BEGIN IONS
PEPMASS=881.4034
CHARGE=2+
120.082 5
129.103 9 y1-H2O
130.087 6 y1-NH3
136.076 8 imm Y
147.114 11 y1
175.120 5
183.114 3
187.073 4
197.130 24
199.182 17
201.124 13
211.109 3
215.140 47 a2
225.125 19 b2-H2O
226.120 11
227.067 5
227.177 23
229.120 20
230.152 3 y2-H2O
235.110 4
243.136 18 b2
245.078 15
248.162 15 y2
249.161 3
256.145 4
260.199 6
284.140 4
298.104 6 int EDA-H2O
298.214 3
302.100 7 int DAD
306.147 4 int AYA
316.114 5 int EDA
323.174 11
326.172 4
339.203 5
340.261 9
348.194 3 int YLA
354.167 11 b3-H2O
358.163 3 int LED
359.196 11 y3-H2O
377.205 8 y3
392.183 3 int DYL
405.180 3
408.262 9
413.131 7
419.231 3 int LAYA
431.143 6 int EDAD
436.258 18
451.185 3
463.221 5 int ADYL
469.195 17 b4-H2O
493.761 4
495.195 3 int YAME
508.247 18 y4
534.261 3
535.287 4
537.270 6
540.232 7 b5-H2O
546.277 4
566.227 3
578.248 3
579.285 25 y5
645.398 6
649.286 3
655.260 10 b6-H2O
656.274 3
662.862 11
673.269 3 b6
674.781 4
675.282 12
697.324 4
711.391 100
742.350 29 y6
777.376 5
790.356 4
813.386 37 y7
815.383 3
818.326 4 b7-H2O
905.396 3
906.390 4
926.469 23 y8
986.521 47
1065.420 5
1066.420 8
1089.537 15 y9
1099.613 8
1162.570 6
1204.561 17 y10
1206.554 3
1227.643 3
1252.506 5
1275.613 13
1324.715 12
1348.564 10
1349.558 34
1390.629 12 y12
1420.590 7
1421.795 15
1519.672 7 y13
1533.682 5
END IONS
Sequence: ELEDADYLAYAMETK
ID confidence: very strong, 99%
Other possibilities: none found
Modified residues: none
Calculated monoisotopic mass: 1760.7815 Da
Intensity explained: 42%
Bonds covered: 12 of 14
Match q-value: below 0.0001

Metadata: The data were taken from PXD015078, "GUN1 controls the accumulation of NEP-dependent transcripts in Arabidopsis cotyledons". Taxon: Arabidopsis thaliana. Sample details: strain: Col-0; genotype: wild type; material: seedlings (cotyledons); treatment: lincomycin; time: 6 days after sowing; extract: soluble protein fraction. Cleavage enzyme: trypsin. The instrument used was Q Exactive.